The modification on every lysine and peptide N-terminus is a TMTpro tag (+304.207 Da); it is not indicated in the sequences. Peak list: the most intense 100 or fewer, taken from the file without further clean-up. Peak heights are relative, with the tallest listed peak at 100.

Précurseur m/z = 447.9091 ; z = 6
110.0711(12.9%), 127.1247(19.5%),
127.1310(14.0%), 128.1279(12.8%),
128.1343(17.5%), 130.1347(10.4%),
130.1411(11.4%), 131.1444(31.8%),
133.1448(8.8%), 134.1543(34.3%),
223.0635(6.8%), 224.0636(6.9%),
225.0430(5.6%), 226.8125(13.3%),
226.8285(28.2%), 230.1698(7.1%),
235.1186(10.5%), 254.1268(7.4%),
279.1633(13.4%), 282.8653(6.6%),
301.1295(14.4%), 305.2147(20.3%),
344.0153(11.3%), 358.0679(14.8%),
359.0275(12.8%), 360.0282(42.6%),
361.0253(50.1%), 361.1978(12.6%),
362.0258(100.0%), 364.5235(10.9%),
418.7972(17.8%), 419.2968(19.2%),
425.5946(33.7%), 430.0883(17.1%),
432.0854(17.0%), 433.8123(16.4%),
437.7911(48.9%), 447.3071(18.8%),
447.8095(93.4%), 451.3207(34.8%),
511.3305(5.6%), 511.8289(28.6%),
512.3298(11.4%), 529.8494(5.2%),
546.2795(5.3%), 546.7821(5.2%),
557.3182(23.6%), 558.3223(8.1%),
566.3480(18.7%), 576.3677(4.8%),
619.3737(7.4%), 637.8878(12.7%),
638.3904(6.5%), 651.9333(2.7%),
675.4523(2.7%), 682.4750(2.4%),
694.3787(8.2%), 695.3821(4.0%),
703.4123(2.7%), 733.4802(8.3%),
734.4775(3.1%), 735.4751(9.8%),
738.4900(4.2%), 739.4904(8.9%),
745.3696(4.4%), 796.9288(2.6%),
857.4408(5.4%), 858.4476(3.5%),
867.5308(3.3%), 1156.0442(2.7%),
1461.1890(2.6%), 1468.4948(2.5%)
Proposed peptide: KHIATDMADPHYHPVWR
Confidence: almost certain
PTMs: only the fixed ones | Molecular formula: C110[13C]14H186N30[15N]4O30S | Calculated monoisotopic mass: 2681.4146 Da | Share of listed intensity explained: 36% | Bond coverage: 9 of 16 | Source protein: Dihydroorotase (pyrC, Q6MJT0) | Neutral mass: 2681.411 Da | Order not shown by the fragments: K1-H2, I3-A4, T5-D6, A8-D9, P10-H11, P14-V15, W16-R17
Fragment matches: 437.7911 b2(2+), 134.1543 tag reporter, 425.5946 b6(3+), 131.1444 tag reporter, 557.3182 y4, 305.2147 cleaved tag, 127.1247 tag reporter, 128.1343 tag reporter, 127.1310 tag reporter, 279.1633 y4(2+), 110.0711 immonium H, 128.1279 tag reporter, 637.8878 b6(2+), 361.1978 y2, 130.1411 tag reporter, 364.5235 y8(3+), 130.1347 tag reporter, 133.1448 tag reporter, 694.3787 y5, 558.3223 y4 M+1, 638.3904 b6(2+) M+1, 857.4408 y6, 546.2795 y8(2+), 546.7821 y8(2+) M+1, 529.8494 b4(2+), 695.3821 y5 M+1, 858.4476 y6 M+1, 703.4123 b7(2+)

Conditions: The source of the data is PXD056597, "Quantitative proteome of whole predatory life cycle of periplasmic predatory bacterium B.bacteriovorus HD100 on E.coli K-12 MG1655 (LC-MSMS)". Taxonomy: Bdellovibrio bacteriovorus HD100. Sample details: strain: HD100 and K-12 MG1655; material: cell pellet; genotype: wild type; medium: Ca/HEPES buffer. Digested with trypsin. What were the spectra measured on? Orbitrap Fusion Lumos.